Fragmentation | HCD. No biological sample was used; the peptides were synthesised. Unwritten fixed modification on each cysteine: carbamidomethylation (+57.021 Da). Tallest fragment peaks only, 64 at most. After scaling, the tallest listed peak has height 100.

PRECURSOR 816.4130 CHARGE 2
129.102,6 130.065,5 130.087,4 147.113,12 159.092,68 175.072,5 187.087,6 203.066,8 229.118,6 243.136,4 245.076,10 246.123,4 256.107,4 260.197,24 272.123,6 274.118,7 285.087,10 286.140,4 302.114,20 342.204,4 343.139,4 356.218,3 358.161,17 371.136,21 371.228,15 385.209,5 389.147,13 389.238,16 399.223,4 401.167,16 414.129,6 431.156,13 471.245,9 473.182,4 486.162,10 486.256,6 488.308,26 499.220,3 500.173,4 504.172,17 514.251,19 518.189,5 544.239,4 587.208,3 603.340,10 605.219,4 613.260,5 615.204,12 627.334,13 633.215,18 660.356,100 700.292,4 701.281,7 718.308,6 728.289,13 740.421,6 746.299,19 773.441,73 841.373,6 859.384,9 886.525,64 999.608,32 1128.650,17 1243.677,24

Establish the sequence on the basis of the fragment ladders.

Precursor m/z = 816.4130, charge = 2+, neutral mass = 1630.811 Da.

y fragments, read from the C-terminus, starting with one water and one proton (19.018):
y1 147.113: +128.095 = K
y2 260.197: +113.084 = L/I
y3 389.238: +129.041 = E
y4 488.308: +99.070 = V
y5 603.340: +115.032 = D
y6 660.356: +57.016 = G
y7 773.441: +113.085 = L/I
y8 886.525: +113.084 = L/I
y9 999.608: +113.083 = L/I
y10 1128.650: +129.042 = E
y11 1243.677: +115.027 = D
Intact peptide (MH+) less the final y ion: 388.14 = a stretch that the mass alone does not identify

The b ions, taken from the N-terminus, build up from a proton (1.007):
b2 203.066: +202.059 = possibly A + M, or D + S (order not shown)
b3 389.147: +186.081 = W
b4 504.172: +115.025 = D
b5 633.215: +129.043 = E
b6 746.299: +113.084 = L/I
b7 859.384: +113.085 = L/I

These steps get as far as [202.059 Da]WDELLLGDVELK, leaving the gaps open. Any L could be I.

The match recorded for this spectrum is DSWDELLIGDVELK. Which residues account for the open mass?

202.059: DS, 202.059 by calculation
Total: 1630.809 Da calculated, 1630.811 Da from the precursor.

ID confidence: almost certain
What each peak is: [(129.102, "y1-H2O"), (130.087, "y1-NH3"), (147.113, "y1"), (159.092, "immonium W"), (175.072, "a2"), (203.066, "b2"), (229.118, "internal VE"), (243.136, "internal EL"), (245.076, "internal DE"), (246.123, "internal SW-CO"), (256.107, "internal SW-H2O"), (260.197, "y2"), (272.123, "internal GDV"), (274.118, "internal SW"), (286.140, "internal IGD"), (302.114, "internal WD"), (342.204, "internal VEL"), (356.218, "internal ELL"), (358.161, "internal DEL"), (371.136, "b3-H2O"), (371.228, "y3-H2O"), (385.209, "internal IGDV"), (389.147, "b3"), (389.238, "y3"), (399.223, "internal LIGD"), (401.167, "internal GDVE"), (431.156, "internal WDE"), (471.245, "internal DELL"), (486.162, "b4-H2O"), (488.308, "y4"), (504.172, "b4"), (518.189, "internal SWDE"), (544.239, "internal WDEL"), (603.340, "y5"), (605.219, "a5"), (615.204, "b5-H2O"), (633.215, "b5"), (660.356, "y6"), (718.308, "a6"), (728.289, "b6-H2O"), (746.299, "b6"), (773.441, "y7"), (841.373, "b7-H2O"), (859.384, "b7"), (886.525, "y8"), (999.608, "y9"), (1128.650, "y10"), (1243.677, "y11")]